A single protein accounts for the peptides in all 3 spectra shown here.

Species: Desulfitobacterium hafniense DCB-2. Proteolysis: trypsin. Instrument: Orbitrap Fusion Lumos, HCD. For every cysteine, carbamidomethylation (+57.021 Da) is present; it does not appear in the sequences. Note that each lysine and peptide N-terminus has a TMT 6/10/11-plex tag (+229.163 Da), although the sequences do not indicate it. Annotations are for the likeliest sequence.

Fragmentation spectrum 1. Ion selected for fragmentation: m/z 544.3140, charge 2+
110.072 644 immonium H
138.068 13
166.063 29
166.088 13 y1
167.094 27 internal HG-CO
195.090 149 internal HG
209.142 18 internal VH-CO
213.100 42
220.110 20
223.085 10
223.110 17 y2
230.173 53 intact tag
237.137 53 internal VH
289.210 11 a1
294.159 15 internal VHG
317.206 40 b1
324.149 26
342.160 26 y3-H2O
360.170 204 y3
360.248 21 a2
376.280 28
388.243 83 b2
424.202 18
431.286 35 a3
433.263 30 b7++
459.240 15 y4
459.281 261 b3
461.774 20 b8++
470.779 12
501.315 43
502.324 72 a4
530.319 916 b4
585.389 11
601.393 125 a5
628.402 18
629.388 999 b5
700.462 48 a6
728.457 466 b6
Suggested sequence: SAAAVVHGF
Match confidence: secure, 99%

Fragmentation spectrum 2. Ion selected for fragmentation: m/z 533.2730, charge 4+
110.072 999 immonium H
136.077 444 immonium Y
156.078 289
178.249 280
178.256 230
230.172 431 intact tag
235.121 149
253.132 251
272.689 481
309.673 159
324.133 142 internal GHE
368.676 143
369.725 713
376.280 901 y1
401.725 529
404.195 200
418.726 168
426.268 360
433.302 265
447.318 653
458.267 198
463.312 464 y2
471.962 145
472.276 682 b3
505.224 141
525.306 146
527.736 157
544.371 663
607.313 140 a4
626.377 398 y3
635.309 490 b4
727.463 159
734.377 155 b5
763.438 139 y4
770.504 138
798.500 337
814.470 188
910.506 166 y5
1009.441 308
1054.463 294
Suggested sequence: AGNM[+31.9898]VYGHEFHYSK
Match confidence: probable, 90%

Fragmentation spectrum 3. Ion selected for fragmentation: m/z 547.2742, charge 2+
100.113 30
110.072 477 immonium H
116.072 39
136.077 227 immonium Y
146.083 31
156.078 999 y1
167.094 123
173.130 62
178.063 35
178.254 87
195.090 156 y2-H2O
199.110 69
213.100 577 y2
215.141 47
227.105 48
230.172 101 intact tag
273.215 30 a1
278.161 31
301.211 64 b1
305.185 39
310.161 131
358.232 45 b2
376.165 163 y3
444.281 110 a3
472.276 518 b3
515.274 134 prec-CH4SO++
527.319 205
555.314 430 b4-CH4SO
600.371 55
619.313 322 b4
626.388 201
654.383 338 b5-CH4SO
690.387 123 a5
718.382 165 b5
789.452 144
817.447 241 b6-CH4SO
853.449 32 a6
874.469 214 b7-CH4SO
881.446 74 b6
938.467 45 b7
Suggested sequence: AGNM[+15.9949]VYGH
Match confidence: secure, 99%

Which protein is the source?
Cobyrinate a,c-diamide synthase (cbiA, Q24Q43).

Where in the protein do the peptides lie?
SAAAVVHGF (133-141), AGNMVYGH (418-425), AGNMVYGHEFHYSK (418-431).

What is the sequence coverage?
Sequence coverage: 23/491 residues, 5%.